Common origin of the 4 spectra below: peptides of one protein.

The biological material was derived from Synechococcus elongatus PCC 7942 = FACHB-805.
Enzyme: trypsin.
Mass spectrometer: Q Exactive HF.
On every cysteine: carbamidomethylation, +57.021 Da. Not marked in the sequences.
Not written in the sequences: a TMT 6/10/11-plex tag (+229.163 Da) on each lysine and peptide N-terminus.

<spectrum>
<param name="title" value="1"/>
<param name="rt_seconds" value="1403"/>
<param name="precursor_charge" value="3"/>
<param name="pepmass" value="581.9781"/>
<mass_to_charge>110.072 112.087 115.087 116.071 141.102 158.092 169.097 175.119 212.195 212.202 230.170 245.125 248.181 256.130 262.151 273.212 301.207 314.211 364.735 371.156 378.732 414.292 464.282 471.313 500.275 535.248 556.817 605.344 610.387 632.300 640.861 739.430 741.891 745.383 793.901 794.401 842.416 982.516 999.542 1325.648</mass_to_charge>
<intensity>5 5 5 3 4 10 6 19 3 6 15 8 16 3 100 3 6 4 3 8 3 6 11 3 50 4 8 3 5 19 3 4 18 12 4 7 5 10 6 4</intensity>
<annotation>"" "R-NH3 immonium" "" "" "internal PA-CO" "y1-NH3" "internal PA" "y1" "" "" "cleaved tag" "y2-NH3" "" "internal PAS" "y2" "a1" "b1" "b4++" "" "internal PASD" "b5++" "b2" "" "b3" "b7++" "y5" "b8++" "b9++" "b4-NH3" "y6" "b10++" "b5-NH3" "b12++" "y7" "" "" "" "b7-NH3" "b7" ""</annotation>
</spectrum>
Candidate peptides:
#1 AIGREQDIPASDSR	0.99

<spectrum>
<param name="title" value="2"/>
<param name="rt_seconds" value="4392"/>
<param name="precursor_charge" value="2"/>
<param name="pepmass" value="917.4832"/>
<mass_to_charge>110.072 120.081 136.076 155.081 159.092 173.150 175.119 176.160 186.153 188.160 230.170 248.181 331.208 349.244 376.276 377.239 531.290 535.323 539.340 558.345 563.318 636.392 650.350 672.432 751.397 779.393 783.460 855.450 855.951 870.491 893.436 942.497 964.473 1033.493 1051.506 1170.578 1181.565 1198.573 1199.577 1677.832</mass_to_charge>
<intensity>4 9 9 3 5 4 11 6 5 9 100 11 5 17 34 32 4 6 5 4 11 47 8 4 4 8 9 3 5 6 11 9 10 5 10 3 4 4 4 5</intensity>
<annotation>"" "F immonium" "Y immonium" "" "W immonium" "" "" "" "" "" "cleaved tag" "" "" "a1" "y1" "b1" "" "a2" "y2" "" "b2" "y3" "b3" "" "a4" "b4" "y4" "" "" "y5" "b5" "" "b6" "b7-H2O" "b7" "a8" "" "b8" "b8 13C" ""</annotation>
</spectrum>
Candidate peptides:
#1 FWSENASFPYK	0.99

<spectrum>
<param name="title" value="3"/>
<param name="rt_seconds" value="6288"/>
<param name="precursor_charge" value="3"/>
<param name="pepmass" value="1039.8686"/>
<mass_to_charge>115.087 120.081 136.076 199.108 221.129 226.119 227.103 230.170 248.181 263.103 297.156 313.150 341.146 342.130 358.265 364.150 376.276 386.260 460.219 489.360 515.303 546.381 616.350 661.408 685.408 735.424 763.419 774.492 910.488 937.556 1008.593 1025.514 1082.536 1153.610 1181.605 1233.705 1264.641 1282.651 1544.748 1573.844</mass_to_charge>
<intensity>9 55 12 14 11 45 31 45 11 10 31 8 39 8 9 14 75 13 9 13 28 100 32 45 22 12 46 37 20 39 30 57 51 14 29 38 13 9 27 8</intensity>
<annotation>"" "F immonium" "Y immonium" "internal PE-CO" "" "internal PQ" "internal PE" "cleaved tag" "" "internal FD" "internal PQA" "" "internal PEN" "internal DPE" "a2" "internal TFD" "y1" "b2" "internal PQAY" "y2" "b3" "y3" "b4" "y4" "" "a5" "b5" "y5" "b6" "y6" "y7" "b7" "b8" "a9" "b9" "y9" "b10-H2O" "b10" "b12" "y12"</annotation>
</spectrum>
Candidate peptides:
#1 GVETFFDGVTFDPENPQAYLDGLK	0.99

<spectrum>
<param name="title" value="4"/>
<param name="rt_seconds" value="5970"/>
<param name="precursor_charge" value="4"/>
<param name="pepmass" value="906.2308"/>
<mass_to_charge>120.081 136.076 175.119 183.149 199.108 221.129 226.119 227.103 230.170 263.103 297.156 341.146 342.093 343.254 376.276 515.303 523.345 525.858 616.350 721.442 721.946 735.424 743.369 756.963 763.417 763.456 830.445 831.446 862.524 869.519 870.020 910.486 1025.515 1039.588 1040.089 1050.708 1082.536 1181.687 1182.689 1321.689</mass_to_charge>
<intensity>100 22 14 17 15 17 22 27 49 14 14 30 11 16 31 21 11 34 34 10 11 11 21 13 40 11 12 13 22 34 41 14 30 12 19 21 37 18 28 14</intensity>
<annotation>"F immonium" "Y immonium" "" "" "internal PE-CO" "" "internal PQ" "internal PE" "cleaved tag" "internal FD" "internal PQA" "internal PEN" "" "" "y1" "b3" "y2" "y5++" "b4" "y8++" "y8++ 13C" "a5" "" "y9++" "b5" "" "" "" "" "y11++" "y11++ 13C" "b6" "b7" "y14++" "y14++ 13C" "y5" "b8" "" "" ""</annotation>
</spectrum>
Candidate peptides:
#1 GVETFFDGVTFDPENPQAYLDGLKFK	0.99

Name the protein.
Nitrate/nitrite binding protein NrtA (nrtA, P38043).

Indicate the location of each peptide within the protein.
FWSENASFPYK (349-359), AIGREQDIPASDSR (400-413), GVETFFDGVTFDPENPQAYLDGLK (414-437), GVETFFDGVTFDPENPQAYLDGLKFK (414-439).

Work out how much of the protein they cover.
Coverage = 51/443 residues = 12%.